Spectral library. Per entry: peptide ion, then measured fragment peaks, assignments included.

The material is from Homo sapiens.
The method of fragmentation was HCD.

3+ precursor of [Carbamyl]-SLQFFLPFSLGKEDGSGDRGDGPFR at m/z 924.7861
120.081 7 imm. F
129.102 7
136.076 5
159.092 3
169.097 8
173.128 4 internal SL-CO
175.119 7 y(1)
201.123 7 internal SL
215.139 5
226.119 15 b(2)-H2O
242.150 13 internal LQ
243.134 7
244.129 6 b(2)
248.140 3 internal QF-CO
261.156 7
268.166 5
276.135 4 internal QF
295.144 3 internal FF
329.182 10
332.160 3 internal PFS
355.162 3 b(3)-NH3
372.188 31 b(3)
389.218 4 internal LQF
414.127 8
423.202 4 internal QFF
432.138 3
476.262 33 y(4)
491.264 3 a(4)
502.231 3 b(4)-NH3
513.195 6
519.257 25 b(4)
531.207 4
560.760 6 y(11)^2+
665.317 8
703.012 3
775.355 7 y(15)^2+
804.409 7 y(7)
831.894 5 y(16)^2+
868.453 9
874.432 7
875.413 9 y(17)^2+
948.942 5 y(18)^2+
967.445 4
988.467 9 y(19)-H2O^2+
997.472 100 y(19)^2+
1045.511 4
1054.014 26 y(20)^2+
1080.552 4
1081.562 4
1120.512 12 y(11)
1127.548 29 y(21)^2+
1131.588 3
1192.570 4 y(22)-NH3^2+
1201.082 26 y(22)^2+
1256.596 5 y(23)-NH3^2+
1265.113 6 y(23)^2+
1266.663 7
1267.660 9
1317.665 4
1366.737 4
1518.682 11
1534.818 6
1631.780 3
1778.835 3
Certainty: 0.99

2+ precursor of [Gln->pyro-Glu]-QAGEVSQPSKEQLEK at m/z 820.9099
129.102 14 y(1)-H2O
130.086 6 y(1)-NH3
136.076 8
147.113 11 y(1)
175.119 23
187.071 49 internal GE
187.108 9 internal VS
216.098 7 internal SQ
240.134 9
246.157 5
258.108 7 internal EQ
258.145 11 y(2)-H2O
276.155 10 y(2)
283.141 4
286.139 7 internal GEV
288.203 40
313.188 8 internal PSK
341.146 9 a(4)
341.218 16
352.125 9
355.161 7
369.140 72 b(4)
371.192 4 internal EQL
389.240 6 y(3)
398.166 5
422.204 6
440.213 17 a(5)
467.188 4
468.210 24 b(5)
479.763 10 y(8)^2+
485.200 5
502.301 5
517.298 6 y(4)
537.230 11 b(6)-H2O
544.303 8
555.240 12 b(6)
570.287 9 internal PSKEQ
587.309 7 y(10)^2+
628.333 5 y(5)-H2O
646.342 8 y(5)
683.374 15 internal PSKEQL
741.891 6
774.434 5 y(6)
777.380 33
798.385 6
803.357 13
811.363 6
811.865 7
812.416 18
861.465 7 y(7)
890.432 16
891.434 23
940.512 7 y(8)-H2O
958.520 100 y(8)
990.506 8
991.502 11
1068.572 4 y(9)-H2O
1069.553 13 y(9)-NH3
1086.579 5 y(9)
1124.518 5 b(11)
1155.598 5 y(10)-H2O
1173.611 35 y(10)
1252.580 9 b(12)
1272.678 8 y(11)
Certainty: 0.99